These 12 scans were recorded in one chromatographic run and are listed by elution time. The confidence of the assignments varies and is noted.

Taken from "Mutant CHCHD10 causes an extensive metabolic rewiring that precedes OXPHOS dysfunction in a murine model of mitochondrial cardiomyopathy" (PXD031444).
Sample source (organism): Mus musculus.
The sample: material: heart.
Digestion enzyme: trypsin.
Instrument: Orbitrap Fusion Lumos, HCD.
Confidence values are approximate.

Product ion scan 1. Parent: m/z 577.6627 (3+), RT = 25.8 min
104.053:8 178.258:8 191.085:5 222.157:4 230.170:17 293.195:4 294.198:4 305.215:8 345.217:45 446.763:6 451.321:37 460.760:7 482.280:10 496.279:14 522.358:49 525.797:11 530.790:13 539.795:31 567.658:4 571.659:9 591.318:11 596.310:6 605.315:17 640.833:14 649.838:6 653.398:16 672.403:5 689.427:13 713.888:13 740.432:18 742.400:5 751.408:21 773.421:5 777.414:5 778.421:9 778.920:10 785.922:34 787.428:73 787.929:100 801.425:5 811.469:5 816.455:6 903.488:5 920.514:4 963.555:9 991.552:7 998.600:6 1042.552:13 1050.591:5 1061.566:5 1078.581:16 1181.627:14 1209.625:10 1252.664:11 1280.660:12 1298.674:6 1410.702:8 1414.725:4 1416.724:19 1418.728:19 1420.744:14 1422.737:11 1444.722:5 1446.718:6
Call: (tmtpro)-RLDSGSASMAK(tmtpro)
Reliability: 99%
Share of listed intensity explained: 48%
From protein: Long-chain specific acyl-CoA dehydrogenase, mitochondrial (Acadl, P51174)
Position in protein: 359-369
Ions assigned:
451.321  y1
522.358  y2
653.398  y3
740.432  y4
811.469  y5
1042.552  y8
689.427  b3
345.217  b3 2+
920.514  b6
460.760  b6 2+
991.552  b7
496.279  b7 2+
1078.581  b8
539.795  b8 2+
1209.625  b9
605.315  b9 2+
1280.660  b10
640.833  b10 2+
1252.664  y10-H2O
672.403  b3-NH3
816.455  b5-NH3
903.488  b6-NH3
1061.566  b8-NH3
530.790  b8-H2O 2+
596.310  b9-H2O 2+
963.555  a7
1050.591  a8
1181.627  a9
571.659  prec-H2O 3+
104.053  immonium M
305.215  whole tag

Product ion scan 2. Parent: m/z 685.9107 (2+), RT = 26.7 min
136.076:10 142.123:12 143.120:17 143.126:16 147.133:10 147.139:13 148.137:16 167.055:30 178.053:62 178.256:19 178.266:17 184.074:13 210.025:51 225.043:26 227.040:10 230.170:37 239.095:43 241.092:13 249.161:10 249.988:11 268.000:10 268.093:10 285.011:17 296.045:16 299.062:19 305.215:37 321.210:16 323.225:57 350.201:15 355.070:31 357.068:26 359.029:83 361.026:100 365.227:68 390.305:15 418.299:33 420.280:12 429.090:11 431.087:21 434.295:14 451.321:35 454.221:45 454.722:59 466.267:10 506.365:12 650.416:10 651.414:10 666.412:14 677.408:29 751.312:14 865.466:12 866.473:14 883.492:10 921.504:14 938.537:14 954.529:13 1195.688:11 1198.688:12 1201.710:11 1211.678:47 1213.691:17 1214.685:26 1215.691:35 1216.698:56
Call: (tmtpro)-LSAESQK(tmtpro)
Reliability: 90%
Share of listed intensity explained: 12%
From protein: Coiled-coil domain-containing protein 18 (Ccdc18, Q640L5)
Position in protein: 1241-1247
Ions assigned:
451.321  y1
666.412  y3
866.473  y5
418.299  b1
434.295  y1-NH3
390.305  a1
677.408  prec-NH3 2+
305.215  whole tag

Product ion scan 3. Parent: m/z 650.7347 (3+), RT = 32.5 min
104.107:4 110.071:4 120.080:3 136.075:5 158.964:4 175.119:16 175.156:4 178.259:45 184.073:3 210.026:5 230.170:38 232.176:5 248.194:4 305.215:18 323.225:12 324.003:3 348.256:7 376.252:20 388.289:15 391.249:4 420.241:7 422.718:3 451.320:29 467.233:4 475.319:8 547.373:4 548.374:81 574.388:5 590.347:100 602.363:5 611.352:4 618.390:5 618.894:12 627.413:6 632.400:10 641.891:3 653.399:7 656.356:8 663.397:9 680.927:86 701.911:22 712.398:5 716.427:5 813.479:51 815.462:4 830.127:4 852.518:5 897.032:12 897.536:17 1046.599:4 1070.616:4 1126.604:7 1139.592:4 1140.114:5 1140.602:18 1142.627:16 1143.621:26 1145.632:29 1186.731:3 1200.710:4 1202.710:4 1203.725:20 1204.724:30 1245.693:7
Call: (tmtpro)-AVDPPK(tmtpro)ADPK(tmtpro)
Reliability: 99%
Share of listed intensity explained: 49%
From protein: Neutral amino acid transporter B(0) (Slc1a5, P51912)
Position in protein: 2-11
Ions assigned:
451.320  y1
548.374  y2
663.397  y3
632.400  y6 2+
680.927  y7 2+
376.252  b1
475.319  b2
590.347  b3
701.911  b8 2+
716.427  y4-H2O
348.256  a1
627.413  internal PPK(tmtpro)
813.479  internal PPK(tmtpro)AD
305.215  whole tag

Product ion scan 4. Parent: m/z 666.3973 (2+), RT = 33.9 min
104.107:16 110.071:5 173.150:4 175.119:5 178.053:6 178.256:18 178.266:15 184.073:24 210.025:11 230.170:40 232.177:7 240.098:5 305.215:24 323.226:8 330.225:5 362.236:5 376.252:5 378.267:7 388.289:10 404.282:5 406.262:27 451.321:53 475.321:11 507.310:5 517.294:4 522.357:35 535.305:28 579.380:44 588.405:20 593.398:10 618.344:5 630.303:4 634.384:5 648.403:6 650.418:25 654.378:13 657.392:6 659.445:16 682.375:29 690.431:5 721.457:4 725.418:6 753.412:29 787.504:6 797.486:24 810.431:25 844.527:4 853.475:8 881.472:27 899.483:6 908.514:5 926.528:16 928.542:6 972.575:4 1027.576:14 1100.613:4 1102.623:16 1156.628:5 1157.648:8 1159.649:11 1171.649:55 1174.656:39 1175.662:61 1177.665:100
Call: (tmtpro)-TEFAGAK(tmtpro)
Reliability: 99%
Share of listed intensity explained: 42%
From protein: Mitochondrial import inner membrane translocase subunit TIM44 (Timm44, O35857)
Position in protein: 211-217
Ions assigned:
451.321  y1
522.357  y2
579.380  y3
650.418  y4
797.486  y5
926.528  y6
406.262  b1
535.305  b2
682.375  b3
753.412  b4
810.431  b5
881.472  b6
908.514  y6-H2O
517.294  b2-H2O
378.267  a1
507.310  a2
654.378  a3
725.418  a4
853.475  a6
657.392  prec-H2O 2+
305.215  whole tag

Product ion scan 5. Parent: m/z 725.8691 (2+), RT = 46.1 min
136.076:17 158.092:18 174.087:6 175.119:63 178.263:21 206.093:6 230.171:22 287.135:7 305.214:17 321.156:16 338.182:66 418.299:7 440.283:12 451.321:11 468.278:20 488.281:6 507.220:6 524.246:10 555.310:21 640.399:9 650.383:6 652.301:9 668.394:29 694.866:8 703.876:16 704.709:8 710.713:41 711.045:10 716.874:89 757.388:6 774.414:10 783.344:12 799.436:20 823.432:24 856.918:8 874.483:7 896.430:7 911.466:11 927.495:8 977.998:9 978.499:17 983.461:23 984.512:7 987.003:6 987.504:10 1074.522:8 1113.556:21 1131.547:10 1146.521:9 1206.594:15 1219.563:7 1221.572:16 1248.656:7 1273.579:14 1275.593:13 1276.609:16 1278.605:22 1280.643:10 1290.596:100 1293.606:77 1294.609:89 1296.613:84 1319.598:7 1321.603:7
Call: (tmtpro)-YSIMQGEYR
Reliability: 99%
Share of listed intensity explained: 33%
From protein: Cadherin-5 (Cdh5, P55284)
Position in protein: 293-301
Ions assigned:
175.119  y1
338.182  y2
524.246  y4
652.301  y5
783.344  y6
896.430  y7
983.461  y8
468.278  b1
555.310  b2
668.394  b3
799.436  b4
927.495  b5
984.512  b6
1113.556  b7
1276.609  b8
158.092  y1-NH3
321.156  y2-NH3
507.220  y4-NH3
650.383  b3-H2O
440.283  a1
640.399  a3
136.076  immonium Y
305.214  whole tag

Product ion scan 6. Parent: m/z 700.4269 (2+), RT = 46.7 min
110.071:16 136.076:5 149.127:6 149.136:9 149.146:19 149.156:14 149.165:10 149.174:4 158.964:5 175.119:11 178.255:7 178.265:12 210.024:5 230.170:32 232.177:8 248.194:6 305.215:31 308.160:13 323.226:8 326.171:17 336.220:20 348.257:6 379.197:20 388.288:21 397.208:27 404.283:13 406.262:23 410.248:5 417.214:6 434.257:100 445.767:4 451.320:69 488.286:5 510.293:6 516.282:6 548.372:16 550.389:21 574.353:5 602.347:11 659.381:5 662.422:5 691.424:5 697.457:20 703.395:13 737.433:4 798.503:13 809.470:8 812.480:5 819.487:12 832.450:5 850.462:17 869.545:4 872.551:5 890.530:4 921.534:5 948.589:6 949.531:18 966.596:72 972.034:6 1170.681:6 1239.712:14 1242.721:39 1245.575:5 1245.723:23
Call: (tmtpro)-EPATFVK(tmtpro)
Reliability: 99%
Share of listed intensity explained: 48%
From protein: Titin (Ttn, A2ASS6)
Ions assigned:
451.320  y1
550.389  y2
697.457  y3
798.503  y4
869.545  y5
966.596  y6
434.257  b1
602.347  b3
703.395  b4
850.462  b5
949.531  b6
948.589  y6-H2O
832.450  b5-H2O
406.262  a1
574.353  a3
921.534  a6
691.424  prec-H2O 2+
417.214  internal PATF
516.282  internal PATFV
305.215  whole tag

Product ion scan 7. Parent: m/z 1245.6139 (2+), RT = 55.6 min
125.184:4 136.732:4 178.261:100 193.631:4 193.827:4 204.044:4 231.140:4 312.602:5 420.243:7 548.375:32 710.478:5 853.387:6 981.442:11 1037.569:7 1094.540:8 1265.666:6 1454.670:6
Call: (tmtpro)-DC(cam)LC(cam)QLC(cam)AQPMSSSPK(tmtpro)
Reliability: 90%
Share of listed intensity explained: 33%
Ions assigned:
548.375  y2
1037.569  y7
420.243  b1
853.387  b4
981.442  b5
1094.540  b6

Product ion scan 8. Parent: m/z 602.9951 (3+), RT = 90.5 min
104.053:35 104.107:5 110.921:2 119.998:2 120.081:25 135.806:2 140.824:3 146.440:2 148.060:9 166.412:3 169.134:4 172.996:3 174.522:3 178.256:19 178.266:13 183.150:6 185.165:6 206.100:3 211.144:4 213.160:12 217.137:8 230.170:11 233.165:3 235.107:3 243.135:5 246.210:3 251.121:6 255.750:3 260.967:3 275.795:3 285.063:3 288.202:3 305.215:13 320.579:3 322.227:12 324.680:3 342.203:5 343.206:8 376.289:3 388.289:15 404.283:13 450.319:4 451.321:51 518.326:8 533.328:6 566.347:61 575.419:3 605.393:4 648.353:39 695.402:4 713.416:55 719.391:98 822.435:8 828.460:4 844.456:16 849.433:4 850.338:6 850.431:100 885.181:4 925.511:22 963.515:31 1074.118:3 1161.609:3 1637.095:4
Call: (tmtpro)-VEDAMLMFDK(tmtpro)
Reliability: 99%
Share of listed intensity explained: 67%
Ions assigned:
451.321  y1
566.347  y2
713.416  y3
844.456  y4
404.283  b1
533.328  b2
648.353  b3
719.391  b4
850.431  b5
963.515  b6
695.402  y3-H2O
376.289  a1
822.435  a5
104.053  immonium M
120.081  immonium F
305.215  whole tag

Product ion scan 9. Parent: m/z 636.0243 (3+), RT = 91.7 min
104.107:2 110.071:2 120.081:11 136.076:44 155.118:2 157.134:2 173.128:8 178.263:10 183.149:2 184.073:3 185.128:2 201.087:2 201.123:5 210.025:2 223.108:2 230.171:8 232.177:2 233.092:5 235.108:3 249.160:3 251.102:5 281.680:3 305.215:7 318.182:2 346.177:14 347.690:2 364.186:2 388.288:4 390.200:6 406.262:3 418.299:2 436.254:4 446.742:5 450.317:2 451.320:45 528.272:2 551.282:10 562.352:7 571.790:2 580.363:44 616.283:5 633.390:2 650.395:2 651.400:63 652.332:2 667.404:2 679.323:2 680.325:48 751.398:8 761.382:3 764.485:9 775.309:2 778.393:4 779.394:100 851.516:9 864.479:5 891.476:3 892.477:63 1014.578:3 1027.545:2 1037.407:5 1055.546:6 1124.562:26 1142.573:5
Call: (tmtpro)-MDEVLYSIAEK(tmtpro)
Reliability: 99%
Share of listed intensity explained: 84%
From protein: Thioredoxin-like protein 4A (Txnl4a, P83877)
Position in protein: 41-51
Ions assigned:
451.320  y1
580.363  y2
651.400  y3
764.485  y4
851.516  y5
1014.578  y6
436.254  b1
551.282  b2
680.325  b3
779.394  b4
892.477  b5
1055.546  b6
1142.573  b7
562.352  y2-H2O
281.680  y2-H2O 2+
633.390  y3-H2O
761.382  b4-H2O
1124.562  b7-H2O
652.332  a3
751.398  a4
864.479  a5
1027.545  a6
157.134  internal IA-CO
173.128  internal SI-CO
185.128  internal IA
201.087  internal AE
201.123  internal SI
223.108  internal YS-CO
233.092  internal YS-H2O
251.102  internal YS
346.177  internal LYS-H2O
364.186  internal LYS
136.076  immonium Y
305.215  whole tag

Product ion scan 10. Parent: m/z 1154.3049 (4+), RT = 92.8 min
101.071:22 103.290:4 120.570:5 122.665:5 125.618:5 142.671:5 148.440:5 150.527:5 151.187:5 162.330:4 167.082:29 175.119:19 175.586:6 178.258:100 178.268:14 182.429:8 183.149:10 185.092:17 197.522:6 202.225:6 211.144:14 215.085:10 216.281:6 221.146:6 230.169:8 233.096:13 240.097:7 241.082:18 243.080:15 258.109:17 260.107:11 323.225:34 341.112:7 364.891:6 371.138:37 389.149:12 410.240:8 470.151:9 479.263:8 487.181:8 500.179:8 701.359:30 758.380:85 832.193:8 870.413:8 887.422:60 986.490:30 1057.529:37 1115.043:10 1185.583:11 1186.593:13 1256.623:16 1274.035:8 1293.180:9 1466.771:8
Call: (tmtpro)-EM(ox)QENDASMQNVVFDYLHATAFQGTPLAQAVEGPSENVR
Reliability: 45%
Other contenders: (tmtpro)-EMQENDASM(ox)QNVVFDYLHATAFQGTPLAQAVEGPSENVR (prob. 15%); anything else (prob. 40%)
Ions assigned, taking the likeliest candidate:
175.119  y1
701.359  y6
758.380  y7
887.422  y8
986.490  y9
1057.529  y10
1185.583  y11
1256.623  y12
1466.771  y14
410.240  internal PLAQ
487.181  internal QEND
101.071  immonium Q
1186.593  y11 isotope

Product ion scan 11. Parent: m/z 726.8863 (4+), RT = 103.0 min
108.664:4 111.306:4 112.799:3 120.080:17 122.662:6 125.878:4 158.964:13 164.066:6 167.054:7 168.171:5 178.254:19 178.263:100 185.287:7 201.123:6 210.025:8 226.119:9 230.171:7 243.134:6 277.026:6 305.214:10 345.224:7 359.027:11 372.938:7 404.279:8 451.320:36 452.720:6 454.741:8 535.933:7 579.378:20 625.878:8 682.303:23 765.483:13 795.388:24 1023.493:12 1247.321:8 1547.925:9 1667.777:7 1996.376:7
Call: (tmtpro)-DM(ox)DLIDVNEAFAPQFLSVQK(tmtpro)
Reliability: 90%
Share of listed intensity explained: 35%
From protein: 3-ketoacyl-CoA thiolase, mitochondrial (Acaa2, Q8BWT1)
Position in protein: 313-332
Ions assigned:
451.320  y1
579.378  y2
765.483  y4
625.878  y8 2+
682.303  b3
795.388  b4
1023.493  b6
120.080  immonium F
305.214  whole tag

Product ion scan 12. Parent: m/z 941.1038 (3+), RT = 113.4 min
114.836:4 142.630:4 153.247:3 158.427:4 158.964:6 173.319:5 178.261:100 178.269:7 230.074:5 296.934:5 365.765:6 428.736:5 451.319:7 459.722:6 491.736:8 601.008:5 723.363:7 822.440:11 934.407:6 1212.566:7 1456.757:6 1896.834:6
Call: (tmtpro)-SMEAVC(cam)MVM(ox)EAFENYEEK(tmtpro)
Reliability: 50%
Other contenders: (tmtpro)-SMEAVC(cam)M(ox)VMEAFENYEEK(tmtpro) (prob. 10%); anything else (prob. 40%)
Ions assigned, taking the likeliest candidate:
451.319  y1
723.363  b4
822.440  b5
1212.566  b8